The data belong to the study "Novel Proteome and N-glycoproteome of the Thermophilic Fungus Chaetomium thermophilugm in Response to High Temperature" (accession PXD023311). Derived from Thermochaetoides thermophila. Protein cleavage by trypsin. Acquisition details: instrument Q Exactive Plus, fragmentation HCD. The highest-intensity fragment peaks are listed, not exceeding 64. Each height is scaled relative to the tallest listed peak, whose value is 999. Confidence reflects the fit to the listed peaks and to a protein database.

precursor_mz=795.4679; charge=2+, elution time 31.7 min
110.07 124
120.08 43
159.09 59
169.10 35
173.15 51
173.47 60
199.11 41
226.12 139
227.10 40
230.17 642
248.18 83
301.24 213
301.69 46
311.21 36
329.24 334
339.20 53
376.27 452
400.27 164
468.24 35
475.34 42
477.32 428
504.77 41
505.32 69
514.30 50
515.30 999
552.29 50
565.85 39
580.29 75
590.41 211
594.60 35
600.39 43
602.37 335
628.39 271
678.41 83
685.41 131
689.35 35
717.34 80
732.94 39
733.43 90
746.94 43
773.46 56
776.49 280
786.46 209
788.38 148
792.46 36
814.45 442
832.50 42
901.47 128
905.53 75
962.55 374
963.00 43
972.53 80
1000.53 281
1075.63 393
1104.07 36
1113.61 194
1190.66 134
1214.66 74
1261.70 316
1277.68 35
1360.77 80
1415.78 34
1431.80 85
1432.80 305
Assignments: y1 at 376.27; y2 at 477.32; y3 at 590.41; y4 at 776.49; y5 at 905.53; y6 at 962.55; y7 at 1075.63; y8 at 1190.66; y9 at 1261.70; b1 at 329.24; b2 at 400.27; b3 at 515.30; b4 at 628.39; b5 at 685.41; b6 at 814.45; b7 at 1000.53; b8 at 1113.61; b9 at 1214.66; a1 at 301.24; a4 at 600.39; a7 at 972.53; p-H2O++ at 786.46; imm W at 159.09; whole tag at 230.17
Likeliest peptide: [TMT6plex]-VADIGEWITK[TMT6plex]
Certainty: 99%
Modifications: a TMT 6/10/11-plex tag on the N-terminus and a TMT 6/10/11-plex tag on K10 | Molecular formula: C68[13C]8H122N14[15N]2O20 | Calculated monoisotopic mass: 1588.9230 Da | Intensity explained: 70% | Source protein: hydroxymethylglutaryl-CoA lyase (CTHT_0015700, G0S221) | Residues: 362-371 | Taxon: Chaetomium thermophilum | Neutral mass: 1588.921 Da | Order not fixed by the main ion series: none